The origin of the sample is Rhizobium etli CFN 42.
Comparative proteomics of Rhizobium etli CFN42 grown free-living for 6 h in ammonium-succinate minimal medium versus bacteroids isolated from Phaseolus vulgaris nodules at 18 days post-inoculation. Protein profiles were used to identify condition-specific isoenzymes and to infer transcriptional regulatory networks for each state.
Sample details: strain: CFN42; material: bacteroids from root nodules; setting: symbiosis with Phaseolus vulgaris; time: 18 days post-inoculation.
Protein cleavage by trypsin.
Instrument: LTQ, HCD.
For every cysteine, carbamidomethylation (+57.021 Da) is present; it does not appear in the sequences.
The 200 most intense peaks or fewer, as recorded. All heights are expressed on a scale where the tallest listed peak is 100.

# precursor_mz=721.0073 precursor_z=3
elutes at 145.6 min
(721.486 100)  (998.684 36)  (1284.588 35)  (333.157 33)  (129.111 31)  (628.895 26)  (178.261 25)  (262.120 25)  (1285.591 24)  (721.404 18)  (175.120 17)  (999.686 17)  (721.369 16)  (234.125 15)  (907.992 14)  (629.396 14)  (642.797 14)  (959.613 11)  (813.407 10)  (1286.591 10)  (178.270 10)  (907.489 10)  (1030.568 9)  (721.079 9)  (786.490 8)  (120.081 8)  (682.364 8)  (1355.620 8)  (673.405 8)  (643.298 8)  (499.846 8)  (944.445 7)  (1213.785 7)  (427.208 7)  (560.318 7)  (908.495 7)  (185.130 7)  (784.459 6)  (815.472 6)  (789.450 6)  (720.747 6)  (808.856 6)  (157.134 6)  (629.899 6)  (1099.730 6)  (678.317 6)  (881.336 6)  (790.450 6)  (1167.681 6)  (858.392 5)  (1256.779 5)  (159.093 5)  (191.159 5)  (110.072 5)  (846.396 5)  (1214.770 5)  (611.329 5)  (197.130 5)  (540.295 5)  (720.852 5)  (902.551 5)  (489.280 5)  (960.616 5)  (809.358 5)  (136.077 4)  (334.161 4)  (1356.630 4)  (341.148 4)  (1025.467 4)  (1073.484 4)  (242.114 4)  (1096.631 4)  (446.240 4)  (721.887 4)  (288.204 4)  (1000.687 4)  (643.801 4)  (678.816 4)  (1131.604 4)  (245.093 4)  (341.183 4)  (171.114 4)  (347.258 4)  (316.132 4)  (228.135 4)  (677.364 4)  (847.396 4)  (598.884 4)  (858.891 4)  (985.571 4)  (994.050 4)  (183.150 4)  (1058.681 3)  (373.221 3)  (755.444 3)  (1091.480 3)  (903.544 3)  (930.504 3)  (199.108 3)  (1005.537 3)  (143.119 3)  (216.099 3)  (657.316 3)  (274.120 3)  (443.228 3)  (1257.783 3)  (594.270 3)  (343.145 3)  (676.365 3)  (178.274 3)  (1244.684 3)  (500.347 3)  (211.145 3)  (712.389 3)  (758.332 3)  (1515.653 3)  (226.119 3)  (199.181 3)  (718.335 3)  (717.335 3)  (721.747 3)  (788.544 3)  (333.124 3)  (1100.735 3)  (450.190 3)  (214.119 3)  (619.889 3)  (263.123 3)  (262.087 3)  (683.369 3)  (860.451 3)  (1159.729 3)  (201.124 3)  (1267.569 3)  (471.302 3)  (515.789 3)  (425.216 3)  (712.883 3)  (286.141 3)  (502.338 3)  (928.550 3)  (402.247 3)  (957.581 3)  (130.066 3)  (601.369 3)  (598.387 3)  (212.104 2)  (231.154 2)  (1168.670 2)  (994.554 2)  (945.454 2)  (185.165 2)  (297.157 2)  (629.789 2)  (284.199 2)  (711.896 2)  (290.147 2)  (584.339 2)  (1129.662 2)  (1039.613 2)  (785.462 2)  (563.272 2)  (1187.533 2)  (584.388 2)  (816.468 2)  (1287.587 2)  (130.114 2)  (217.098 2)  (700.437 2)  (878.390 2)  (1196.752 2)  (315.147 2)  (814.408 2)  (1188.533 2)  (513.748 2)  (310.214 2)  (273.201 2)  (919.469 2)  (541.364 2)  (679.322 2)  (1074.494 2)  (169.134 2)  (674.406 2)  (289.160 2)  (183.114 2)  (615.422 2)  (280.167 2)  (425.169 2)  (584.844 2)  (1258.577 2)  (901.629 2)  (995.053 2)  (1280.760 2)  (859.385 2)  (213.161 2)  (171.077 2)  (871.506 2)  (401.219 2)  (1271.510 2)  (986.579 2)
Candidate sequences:
#1 NFAIVTCAPNEMMAAIHDR: 99%
Cleavages seen: 17 of 18
Protein match: Abasic site processing protein (RHE_CH02566, Q2K746)
Residues: 158-176
Taxon: Rhizobium etli
Observed mass: 2160.000 Da
Residues whose order the peaks leave open: N1-F2
Interpreted peaks:
y(1) +R	175.120
y(2) +D	290.147
y(3) +H	427.208
y(4) +I	540.295
y(5) +A	611.329
y(6) +A	682.364
y(7) +M	813.407
y(8) +M	944.445
y(9) +E	1073.484
y(10) +N	1187.533
y(10)++	594.270
y(11) +P	1284.588
y(11)++	642.797
y(12) +A	1355.620
y(12)++	678.317
y(13) +C	1515.653
y(13)++	758.332
y(14)++ +T	808.856
y(15)++ +V	858.392
b(2) +NF	262.120
b(3) +A	333.157
b(4) +I	446.240
y(11)-NH3	1267.569
b(2)-NH3	245.093
b(3)-H2O	315.147
b(3)-NH3	316.132
a(2)	234.125
int AIV	284.199
int TCA	333.124
int PNE	341.148
H immonium	110.072
F immonium	120.081
b(2) isotope	263.123
b(3) isotope	334.161
y(11)++ isotope	643.298
y(11)++ 2nd isotope	643.801
y(12)++ isotope	678.816
y(12)++ 2nd isotope	679.322
y(6) isotope	683.369
y(14)++ isotope	809.358
y(7) isotope	814.408
y(15)++ isotope	858.891
y(15)++ 2nd isotope	859.385
y(8) isotope	945.454
y(9) isotope	1074.494
y(10) isotope	1188.533
y(11) isotope	1285.591
y(11) 2nd isotope	1286.591
y(11) 3rd isotope	1287.587
y(12) isotope	1356.630